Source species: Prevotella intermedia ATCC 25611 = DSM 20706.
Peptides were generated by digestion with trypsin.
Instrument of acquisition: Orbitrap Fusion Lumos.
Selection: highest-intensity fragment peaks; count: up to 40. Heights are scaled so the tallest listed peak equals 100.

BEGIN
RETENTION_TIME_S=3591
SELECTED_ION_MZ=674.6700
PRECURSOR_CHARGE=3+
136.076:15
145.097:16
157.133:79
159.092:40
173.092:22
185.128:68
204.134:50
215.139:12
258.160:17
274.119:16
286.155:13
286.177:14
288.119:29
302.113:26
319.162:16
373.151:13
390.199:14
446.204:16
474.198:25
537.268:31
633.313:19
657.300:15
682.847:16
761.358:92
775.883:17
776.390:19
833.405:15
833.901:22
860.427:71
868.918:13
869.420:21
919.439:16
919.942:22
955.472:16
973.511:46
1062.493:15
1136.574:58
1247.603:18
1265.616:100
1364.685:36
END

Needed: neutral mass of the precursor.
The calculation (m/z − 1.00728) × 3 returns 2020.988 Da.

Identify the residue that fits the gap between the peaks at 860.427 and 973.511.
It works out to 113.084, which fits leucine or isoleucine (L/I) (residue mass 113.084).

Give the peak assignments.
ion	m/z
y2	204.134
y3	319.162
y4	390.199
y5	537.268
y7	761.358
y8	860.427
y9	973.511
y10	1136.574
y11	1265.616
y11²⁺	633.313
y12	1364.685
y12²⁺	682.847
y13²⁺	775.883
y14²⁺	833.405
y15²⁺	868.918
y16²⁺	919.439
b2	185.128
b3	286.177
y6-NH3	657.300
y11-H2O	1247.603
a2	157.133
int(AT-CO)	145.097
int(AT)	173.092
int(WV-CO)	258.160
int(DW-CO)	274.119
int(WV)	286.155
int(TAD)	288.119
int(DW)	302.113
int(ADW)	373.151
int(TADW)	474.198
imm(Y)	136.076
imm(W)	159.092
y13²⁺ iso1	776.390
y14²⁺ iso1	833.901
y15²⁺ iso1	869.420
y16²⁺ iso1	919.942

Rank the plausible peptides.
IATADWVEYIVSHFADGK
Certainty: 99%

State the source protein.
AAA family ATPase (CUB97_05110, A0A2M8M900), residues 221 to 238; it is shared, with other genes numbering 9.

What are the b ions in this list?
b2 and b3.